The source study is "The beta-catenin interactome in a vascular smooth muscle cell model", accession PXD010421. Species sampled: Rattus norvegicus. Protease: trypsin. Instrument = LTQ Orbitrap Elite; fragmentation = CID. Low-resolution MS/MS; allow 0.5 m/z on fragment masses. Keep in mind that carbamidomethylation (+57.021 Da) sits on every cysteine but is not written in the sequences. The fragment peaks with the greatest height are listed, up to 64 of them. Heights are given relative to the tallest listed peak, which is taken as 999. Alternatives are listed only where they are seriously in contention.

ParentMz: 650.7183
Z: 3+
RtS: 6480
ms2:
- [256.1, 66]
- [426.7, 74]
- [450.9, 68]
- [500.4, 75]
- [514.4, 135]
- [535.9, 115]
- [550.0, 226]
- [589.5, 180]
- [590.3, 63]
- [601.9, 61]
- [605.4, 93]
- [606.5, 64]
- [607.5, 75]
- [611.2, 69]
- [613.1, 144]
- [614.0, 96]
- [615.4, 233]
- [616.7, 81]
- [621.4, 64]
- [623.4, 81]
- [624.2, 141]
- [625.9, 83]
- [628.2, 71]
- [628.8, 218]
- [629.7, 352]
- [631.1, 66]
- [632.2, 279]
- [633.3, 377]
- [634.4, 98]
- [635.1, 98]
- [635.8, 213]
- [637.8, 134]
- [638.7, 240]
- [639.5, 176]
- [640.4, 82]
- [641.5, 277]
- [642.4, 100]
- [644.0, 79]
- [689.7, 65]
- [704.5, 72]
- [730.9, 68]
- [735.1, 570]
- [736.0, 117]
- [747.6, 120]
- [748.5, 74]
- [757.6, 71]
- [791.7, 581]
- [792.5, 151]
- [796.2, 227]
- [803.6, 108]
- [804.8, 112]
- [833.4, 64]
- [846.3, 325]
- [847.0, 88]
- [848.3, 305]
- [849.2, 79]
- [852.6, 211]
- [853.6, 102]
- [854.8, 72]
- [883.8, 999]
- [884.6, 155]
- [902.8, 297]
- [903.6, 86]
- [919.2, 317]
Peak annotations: -
Possible identities: no peptide assigned